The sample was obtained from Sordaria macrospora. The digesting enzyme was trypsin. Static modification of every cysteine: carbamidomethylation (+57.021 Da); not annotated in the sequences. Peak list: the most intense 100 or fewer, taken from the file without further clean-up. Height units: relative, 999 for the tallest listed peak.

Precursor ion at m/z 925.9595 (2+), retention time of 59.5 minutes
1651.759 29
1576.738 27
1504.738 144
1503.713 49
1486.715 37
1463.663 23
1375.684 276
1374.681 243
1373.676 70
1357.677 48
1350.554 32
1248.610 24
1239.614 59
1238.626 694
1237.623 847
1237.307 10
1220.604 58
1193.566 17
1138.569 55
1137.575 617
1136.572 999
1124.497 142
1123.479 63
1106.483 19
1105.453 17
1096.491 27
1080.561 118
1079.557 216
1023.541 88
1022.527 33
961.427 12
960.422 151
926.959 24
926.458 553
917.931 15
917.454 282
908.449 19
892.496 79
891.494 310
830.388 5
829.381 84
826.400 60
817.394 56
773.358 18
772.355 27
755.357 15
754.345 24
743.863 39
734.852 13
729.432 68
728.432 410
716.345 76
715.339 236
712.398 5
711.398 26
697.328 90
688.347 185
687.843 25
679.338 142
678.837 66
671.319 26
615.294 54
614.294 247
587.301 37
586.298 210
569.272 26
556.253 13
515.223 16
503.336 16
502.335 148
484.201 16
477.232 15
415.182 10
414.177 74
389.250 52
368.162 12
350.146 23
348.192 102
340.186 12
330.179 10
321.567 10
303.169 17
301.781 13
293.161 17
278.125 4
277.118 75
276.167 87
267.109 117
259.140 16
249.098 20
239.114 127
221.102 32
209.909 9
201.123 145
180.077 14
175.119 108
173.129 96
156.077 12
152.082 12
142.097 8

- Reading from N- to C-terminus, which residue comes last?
  That is arginine (R).

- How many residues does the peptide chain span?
  Its length is 16 residues.

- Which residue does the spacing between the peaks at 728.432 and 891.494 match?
  The distance between the peaks is 163.062, which fits the residue mass of tyrosine (Y), 163.063.

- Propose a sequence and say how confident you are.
  SLFEHTGGMYPELITR [99%]

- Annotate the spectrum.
  175.119: y1
276.167: y2
389.250: y3
502.335: y4
728.432: y6
891.494: y7
1022.527: y8
1079.557: y9
1136.572: y10
1237.623: y11
1374.681: y12
687.843: y12^2
1503.713: y13
201.123: b2
348.192: b3
477.232: b4
614.294: b5
715.339: b6
772.355: b7
829.381: b8
960.422: b9
1123.479: b10
259.140: y2-17
711.398: y6-17
1220.604: y11-17
678.837: y12-18^2
679.338: y12-17^2
1486.715: y13-17
743.863: y13-17^2
817.394: y14-17^2
330.179: b3-18
697.328: b6-18
754.345: b7-18
173.129: a2
586.298: a5
917.454: p-17^2
221.102: int HT-18
239.114: int HT
249.098: int EH-18
267.109: int EH
277.118: int FE
340.186: int PEL
414.177: int FEH
515.223: int FEHT
415.182: int FEH M+1
503.336: y4 M+1
587.301: a5 M+1
615.294: b5 M+1
712.398: y6-17 M+1
716.345: b6 M+1
729.432: y6 M+1
773.358: b7 M+1
830.388: b8 M+1
892.496: y7 M+1
961.427: b9 M+1
1080.561: y9 M+1
1137.575: y10 M+1
1138.569: y10 M+2
1238.626: y11 M+1
1375.684: y12 M+1

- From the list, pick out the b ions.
  b2, b3, b4, b5, b6, b7, b8, b9 and b10.